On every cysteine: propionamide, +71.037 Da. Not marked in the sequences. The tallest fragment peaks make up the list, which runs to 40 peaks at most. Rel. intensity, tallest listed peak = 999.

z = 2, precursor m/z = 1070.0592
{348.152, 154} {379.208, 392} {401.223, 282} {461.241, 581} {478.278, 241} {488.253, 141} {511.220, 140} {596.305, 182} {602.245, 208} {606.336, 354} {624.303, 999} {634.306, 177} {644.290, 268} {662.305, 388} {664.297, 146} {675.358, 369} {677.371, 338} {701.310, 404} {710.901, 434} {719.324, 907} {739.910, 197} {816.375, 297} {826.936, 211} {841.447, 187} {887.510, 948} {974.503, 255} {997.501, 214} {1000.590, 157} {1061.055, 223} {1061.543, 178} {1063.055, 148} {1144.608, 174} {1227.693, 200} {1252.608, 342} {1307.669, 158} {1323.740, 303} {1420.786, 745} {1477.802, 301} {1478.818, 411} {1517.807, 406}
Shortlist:
#1 MGLVSCGPPPELPLAQVFGR (0.99)
PTMs: only the fixed ones
Error: +1.0 ppm
Share of listed intensity explained: 63%
Bond coverage: 11 of 19
Precursor neutral mass: 2138.104 Da
Order taken from the database: M1-V4, P9-E11, P13-L14, F18-R20
Peak assignments:
379.208 → y(3)
401.223 → b(4)
478.278 → y(4)
488.253 → b(5)
606.336 → y(5)
634.306 → a(6)
644.290 → b(6)-H2O
662.305 → b(6)
677.371 → y(6)
701.310 → b(7)-H2O
710.901 → y(13) 2+
719.324 → b(7)
816.375 → b(8)
887.510 → y(8)
1000.590 → y(9)
1061.055 → precursor-H2O 2+
1061.543 → precursor-NH3 2+
1252.608 → b(12)
1323.740 → y(12)
1420.786 → y(13)
1477.802 → y(14)
1478.818 → y(14) isotope

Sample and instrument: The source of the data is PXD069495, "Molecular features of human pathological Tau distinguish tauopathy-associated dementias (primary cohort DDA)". Organism: Homo sapiens. Conditions of this sample: material: cerebral cortex; clinical group: chronic traumatic encephalopathy; extract: sarkosyl-insoluble fraction. Cleavage enzyme: trypsin. The spectra were recorded on timsTOF Pro.